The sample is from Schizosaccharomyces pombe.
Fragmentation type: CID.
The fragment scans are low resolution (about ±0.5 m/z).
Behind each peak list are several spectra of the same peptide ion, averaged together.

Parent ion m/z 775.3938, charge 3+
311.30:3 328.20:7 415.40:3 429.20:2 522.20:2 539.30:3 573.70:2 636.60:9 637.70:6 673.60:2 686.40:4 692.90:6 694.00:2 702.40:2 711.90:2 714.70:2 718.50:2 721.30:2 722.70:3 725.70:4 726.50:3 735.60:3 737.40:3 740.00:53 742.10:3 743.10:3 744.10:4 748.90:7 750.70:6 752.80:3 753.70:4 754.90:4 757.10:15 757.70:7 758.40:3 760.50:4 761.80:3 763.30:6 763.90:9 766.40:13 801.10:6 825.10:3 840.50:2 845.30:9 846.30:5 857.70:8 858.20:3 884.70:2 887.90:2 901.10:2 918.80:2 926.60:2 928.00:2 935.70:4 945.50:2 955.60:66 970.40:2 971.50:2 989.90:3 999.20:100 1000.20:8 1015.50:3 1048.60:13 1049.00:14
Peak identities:
999.20	y18^2
955.60	y17^2
1049.00	y19^2
636.60	y11^2
328.20	b3
692.90	y12^2
Proposed peptide: NNVSPVLTDLPPYAAEHPFSR
How sure: probable, 90%
Not ruled out: none found
Modified residues: none | Backbone bonds with an ion: 5 of 20 | Species: Schizosaccharomyces pombe | Stretches of unproven order: P5-D9, P11-R21